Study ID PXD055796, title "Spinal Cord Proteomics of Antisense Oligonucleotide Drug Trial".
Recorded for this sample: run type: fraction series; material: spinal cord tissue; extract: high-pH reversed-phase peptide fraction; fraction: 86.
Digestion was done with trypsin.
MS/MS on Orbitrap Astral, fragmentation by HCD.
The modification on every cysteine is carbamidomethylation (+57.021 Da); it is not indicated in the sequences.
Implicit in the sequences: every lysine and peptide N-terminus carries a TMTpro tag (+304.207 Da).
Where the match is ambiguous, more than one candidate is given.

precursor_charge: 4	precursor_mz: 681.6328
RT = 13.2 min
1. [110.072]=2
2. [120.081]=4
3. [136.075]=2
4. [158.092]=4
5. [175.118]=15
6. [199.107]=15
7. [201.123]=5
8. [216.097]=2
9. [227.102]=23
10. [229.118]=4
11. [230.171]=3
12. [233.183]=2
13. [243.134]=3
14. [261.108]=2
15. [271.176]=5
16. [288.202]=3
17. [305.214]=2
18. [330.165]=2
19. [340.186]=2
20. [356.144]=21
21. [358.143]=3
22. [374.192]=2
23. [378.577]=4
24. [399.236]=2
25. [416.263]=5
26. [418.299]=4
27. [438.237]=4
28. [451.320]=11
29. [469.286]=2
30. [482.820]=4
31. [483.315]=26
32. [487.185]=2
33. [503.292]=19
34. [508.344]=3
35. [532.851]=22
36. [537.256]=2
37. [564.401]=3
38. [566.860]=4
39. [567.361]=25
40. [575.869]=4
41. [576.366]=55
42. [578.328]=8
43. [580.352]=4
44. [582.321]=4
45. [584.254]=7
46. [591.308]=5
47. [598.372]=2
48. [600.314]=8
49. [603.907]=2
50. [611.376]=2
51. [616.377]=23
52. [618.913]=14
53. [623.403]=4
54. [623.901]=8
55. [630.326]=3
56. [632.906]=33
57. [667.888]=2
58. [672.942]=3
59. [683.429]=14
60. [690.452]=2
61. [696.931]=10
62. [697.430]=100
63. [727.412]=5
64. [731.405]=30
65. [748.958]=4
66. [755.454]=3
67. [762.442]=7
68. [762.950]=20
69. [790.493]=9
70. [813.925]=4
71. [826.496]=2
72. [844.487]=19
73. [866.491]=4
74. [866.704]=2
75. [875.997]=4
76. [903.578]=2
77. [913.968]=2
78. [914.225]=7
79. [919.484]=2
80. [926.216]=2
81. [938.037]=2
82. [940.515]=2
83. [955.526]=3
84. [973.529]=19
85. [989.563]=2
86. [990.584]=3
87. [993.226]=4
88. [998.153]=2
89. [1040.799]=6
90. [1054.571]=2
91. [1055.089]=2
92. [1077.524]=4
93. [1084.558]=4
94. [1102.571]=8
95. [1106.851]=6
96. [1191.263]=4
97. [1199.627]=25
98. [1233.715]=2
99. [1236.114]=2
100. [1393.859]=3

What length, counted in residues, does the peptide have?
A total of 18 residues.

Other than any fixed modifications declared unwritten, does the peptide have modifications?
None.

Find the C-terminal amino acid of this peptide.
Arginine [R].

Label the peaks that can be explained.
175.118: y1, 288.202: y2, 416.263: y3, 503.292: y4, 616.377: y5, 731.405: y6, 844.487: y7, 973.529: y8, 1102.571: y9, 1199.627: y10, 600.314: y10^2, 483.315: b3^2, 532.851: b4^2, 576.366: b5^2, 632.906: b6^2, 1393.859: b7, 697.430: b7^2, 762.950: b8^2, 875.997: b10^2, 940.515: b11^2, 1054.571: b13^2, 158.092: y1-NH3, 271.176: y2-NH3, 399.236: y3-NH3, 598.372: y5-H2O, 955.526: y8-H2O, 1084.558: y9-H2O, 591.308: y10-H2O^2, 567.361: b5-H2O^2, 623.901: b6-H2O^2, 199.107: int. PE-CO, 201.123: int. SI, 216.097: int. SQ, 227.102: int. PE, 229.118: int. LD, 243.134: int. IE, 330.165: int. SIE, 356.144: int. PEE, 358.143: int. EMP, 487.185: int. EMPE, 584.254: int. PEELD, 305.214: cleaved tag

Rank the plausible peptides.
{"KLDVSIEMPEELDISQLR": "confident"}